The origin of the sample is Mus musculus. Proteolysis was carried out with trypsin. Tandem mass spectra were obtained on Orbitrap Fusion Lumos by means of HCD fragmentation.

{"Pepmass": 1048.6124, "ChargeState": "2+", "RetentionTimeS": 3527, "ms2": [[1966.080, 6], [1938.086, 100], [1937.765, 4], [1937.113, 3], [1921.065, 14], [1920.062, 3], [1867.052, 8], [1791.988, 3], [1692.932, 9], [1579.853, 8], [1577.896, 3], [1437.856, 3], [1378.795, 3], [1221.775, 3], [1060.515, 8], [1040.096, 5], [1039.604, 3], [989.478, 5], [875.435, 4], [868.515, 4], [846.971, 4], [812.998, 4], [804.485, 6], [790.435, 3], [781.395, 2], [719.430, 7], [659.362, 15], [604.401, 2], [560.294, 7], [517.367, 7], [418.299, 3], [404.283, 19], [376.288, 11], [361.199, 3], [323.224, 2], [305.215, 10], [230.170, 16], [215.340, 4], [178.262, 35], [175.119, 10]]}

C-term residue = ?
Arginine (R).

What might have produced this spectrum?
(+304.21)-VLSK(+304.21)ANSEVAQWR - 99%

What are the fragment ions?
ion	m/z
y1	175.119
y2	361.199
y4	560.294
y5	659.362
y7	875.435
y8	989.478
y9	1060.515
y11	1579.853
y11^2	790.435
y12	1692.932
y12^2	846.971
b1	404.283
b2	517.367
b3	604.401
b6	1221.775
b8	1437.856
b8^2	719.430
b10^2	804.485
b11^2	868.515
a1	376.288
precursor-H2O^2	1039.604
precursor-NH3^2	1040.096
intact tag	305.215

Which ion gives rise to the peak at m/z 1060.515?
At m/z 1060.515: y9, corresponding to the last 9 residues (ANSEVAQWR), charge 1+.

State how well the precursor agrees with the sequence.
By calculation the m/z is 1048.6090, which means an error of +3.2 ppm.